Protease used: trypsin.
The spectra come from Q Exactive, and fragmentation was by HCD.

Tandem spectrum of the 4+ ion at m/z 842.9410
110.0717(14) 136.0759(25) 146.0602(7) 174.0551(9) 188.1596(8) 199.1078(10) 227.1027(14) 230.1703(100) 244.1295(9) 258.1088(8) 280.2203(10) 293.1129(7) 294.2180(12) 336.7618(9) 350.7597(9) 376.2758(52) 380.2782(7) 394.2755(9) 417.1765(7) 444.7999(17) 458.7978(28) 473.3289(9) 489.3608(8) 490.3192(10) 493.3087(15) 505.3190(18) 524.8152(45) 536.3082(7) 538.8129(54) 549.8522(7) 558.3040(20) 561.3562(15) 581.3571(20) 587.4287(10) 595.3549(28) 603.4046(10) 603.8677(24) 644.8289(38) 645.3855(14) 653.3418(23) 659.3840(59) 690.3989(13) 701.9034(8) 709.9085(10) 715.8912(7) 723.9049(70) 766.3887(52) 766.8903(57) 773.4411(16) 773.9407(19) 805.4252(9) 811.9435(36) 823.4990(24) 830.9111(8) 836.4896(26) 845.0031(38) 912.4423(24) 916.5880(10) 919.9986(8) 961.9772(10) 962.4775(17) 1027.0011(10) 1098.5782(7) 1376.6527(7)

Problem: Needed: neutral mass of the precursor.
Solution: Take the m/z, subtract 1.00728, multiply what remains by 4, and you get 3367.735 Da.

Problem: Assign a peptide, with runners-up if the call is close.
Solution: (+229.16)-K(+229.16)LSEC(+57.02)LQEVYEPEW(+3.99)PGRDEANK(+229.16) (0.90)

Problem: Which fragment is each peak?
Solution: whole tag 230.1703; b8^2+ 723.9049; b7^2+ 659.3840; y11^2+ isotope 766.8903; b5^2+ 538.8129; y11^2+ 766.3887; y1 376.2758; y9-NH3^2+ 644.8289; b4^2+ 458.7978; b6^2+ 595.3549; imm. Y 136.0759; y13^2+ 912.4423; y9^2+ 653.3418; y8^2+ 558.3040; b9^2+ isotope 773.9407; y14^2+ isotope 962.4775; b9^2+ 773.4411; y3 561.3562; int. EP 227.1027; y4 690.3989; b1^2+ 294.2180; b1 587.4287; y14^2+ 961.9772; int. EP-CO 199.1078; y2 490.3192; b4 916.5880; b2^2+ 350.7597; y5 805.4252; b3^2+ 394.2755; y12^2+ 830.9111; int. QE 258.1088; int. PEW(+3.99) 417.1765; y8-NH3 1098.5782; int. YE 293.1129

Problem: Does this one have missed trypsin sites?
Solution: Yes; the enzyme missed 2, after K1 and R17.

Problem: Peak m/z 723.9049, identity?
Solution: You are looking at b8^2+ at m/z 723.9049, which corresponds to the first 8 residues (KLSECLQE), charge 2+.

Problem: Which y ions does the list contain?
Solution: y1, y2, y3, y4, y5, y8, y9, y11, y12, y13 and y14.